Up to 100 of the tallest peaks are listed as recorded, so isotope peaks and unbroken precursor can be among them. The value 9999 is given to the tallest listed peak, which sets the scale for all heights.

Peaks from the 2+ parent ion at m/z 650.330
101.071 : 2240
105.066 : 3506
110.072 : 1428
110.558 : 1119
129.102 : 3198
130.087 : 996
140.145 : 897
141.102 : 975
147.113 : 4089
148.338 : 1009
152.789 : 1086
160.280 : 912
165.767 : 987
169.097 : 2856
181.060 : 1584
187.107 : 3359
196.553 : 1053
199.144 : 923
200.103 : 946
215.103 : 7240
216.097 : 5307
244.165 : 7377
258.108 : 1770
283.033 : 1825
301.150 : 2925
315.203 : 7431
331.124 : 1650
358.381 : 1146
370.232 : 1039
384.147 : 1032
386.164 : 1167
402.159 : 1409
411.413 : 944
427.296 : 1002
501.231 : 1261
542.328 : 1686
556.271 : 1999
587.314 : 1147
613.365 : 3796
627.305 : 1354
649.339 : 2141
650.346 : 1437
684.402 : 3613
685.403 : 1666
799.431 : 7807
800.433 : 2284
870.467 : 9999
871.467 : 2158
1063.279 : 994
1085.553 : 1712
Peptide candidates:
1. VDSQADAAQVAPK (99%)
Chemical formula: C54H90N16O21
Calculated mass: 1298.6466 Da
Share of listed intensity explained: 72%
Cleavages seen: 9 of 12
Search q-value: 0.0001
Order not fixed by the main ion series: V1-D2, S3-Q4, Q9-V10
Peak labels: 147.113 y1 | 244.165 y2 | 315.203 y3 | 542.328 y5 | 613.365 y6 | 684.402 y7 | 799.431 y8 | 870.467 y9 | 1085.553 y11 | 215.103 b2 | 501.231 b5 | 129.102 y1-H2O | 130.087 y1-NH3 | 187.107 a2 | 141.102 int AP-CO | 169.097 int AP | 200.103 int QA | 216.097 int SQ | 258.108 int ADA | 331.124 int DSQ | 386.164 int QADA | 402.159 int DSQA | 101.071 immonium Q | 685.403 y7 13C | 800.433 y8 13C | 871.467 y9 13C

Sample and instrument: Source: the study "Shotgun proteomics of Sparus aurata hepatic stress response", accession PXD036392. Taxon: Sparus aurata. Proteins were proteolysed with trypsin. Data acquired on Q Exactive.